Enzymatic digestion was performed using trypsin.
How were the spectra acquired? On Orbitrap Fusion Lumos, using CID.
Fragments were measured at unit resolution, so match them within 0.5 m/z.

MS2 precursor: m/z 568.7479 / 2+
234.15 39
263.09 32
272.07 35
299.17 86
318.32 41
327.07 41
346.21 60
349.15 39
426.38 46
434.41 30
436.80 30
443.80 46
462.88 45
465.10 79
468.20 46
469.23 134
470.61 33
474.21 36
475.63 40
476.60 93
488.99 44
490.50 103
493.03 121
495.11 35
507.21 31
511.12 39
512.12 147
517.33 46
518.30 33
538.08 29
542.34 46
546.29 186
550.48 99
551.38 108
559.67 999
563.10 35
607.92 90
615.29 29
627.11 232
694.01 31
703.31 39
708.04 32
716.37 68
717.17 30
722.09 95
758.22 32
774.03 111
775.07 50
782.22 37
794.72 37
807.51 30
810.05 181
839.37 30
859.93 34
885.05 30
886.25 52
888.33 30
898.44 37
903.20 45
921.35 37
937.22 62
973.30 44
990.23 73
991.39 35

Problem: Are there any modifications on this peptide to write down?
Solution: No modifications to list.

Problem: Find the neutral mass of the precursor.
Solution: With 1.00728 as the proton mass, (m/z − 1.00728) × 2 = 1135.481 Da.

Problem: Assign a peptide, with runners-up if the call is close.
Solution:
  QAYFDYDSK, confident

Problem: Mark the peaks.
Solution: 234.15 y2, 349.15 y3, 469.23 y7^2+, 493.03 b4-17, 495.11 y4-17, 512.12 y4, 559.67 parent-18^2+, 627.11 y5, 774.03 y6, 775.07 y6 M+1, 886.25 b7-17, 903.20 b7, 937.22 y7, 973.30 b8-17, 990.23 b8, 991.39 b8 M+1

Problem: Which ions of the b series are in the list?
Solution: b7 and b8.

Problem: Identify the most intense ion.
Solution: At m/z 559.67 the ion is parent-18^2+, which denotes the whole peptide after loss of water.

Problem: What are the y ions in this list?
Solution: y2, y3, y4, y5, y6 and y7.

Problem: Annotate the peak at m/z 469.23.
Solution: Ion y7^2+ is the peak at m/z 469.23: the last 7 residues (YFDYDSK), charge 2+.